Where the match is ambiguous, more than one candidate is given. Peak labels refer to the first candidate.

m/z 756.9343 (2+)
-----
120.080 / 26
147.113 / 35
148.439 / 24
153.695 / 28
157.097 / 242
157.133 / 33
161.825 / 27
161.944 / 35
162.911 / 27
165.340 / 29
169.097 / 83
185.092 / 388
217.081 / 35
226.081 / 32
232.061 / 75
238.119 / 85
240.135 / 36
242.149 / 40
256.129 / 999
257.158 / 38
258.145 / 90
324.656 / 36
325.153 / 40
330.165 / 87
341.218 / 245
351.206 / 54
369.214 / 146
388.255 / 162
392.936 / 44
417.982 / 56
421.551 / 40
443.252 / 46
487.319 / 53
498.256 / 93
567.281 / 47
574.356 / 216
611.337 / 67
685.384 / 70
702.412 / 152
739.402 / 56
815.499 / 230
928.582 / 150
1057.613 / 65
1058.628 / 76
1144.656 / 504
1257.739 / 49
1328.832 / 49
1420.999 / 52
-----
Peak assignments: y1 147.11 | y3 388.26 | y4 487.32 | y5 574.36 | y6 702.41 | y7 815.50 | y8 928.58 | y10 1144.66 | y11 1257.74 | b2 185.09 | b3 256.13 | b4 369.21 | y2-18 257.16 | y2-17 258.15 | y6-17 685.38 | b3-18 238.12 | b4-18 351.21 | b6-18 567.28 | a2 157.10 | a4 341.22 | PA internal 169.10 | SE internal 217.08 | IQ internal 242.15 | ISE internal 330.17 | ISEL internal 443.25 | PAISE internal 498.26 | PAISEL internal 611.34
ID: SPAISELIQSVLQK
Confidence: almost certain, 99%
Modified residues: none | Formula: C67H117N17O22 | Calculated monoisotopic mass: 1511.8559 Da | Mass error: -1.2 ppm | Backbone bonds with an ion: 10 of 13 | Protein match: Syntabulin (SYBU, Q9NX95) | Measured neutral mass: 1511.854 Da | Residues the ladder does not order: S1-P2, S5-E6, L12-Q13

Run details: Species: Homo sapiens. Precursor fragmentation: HCD.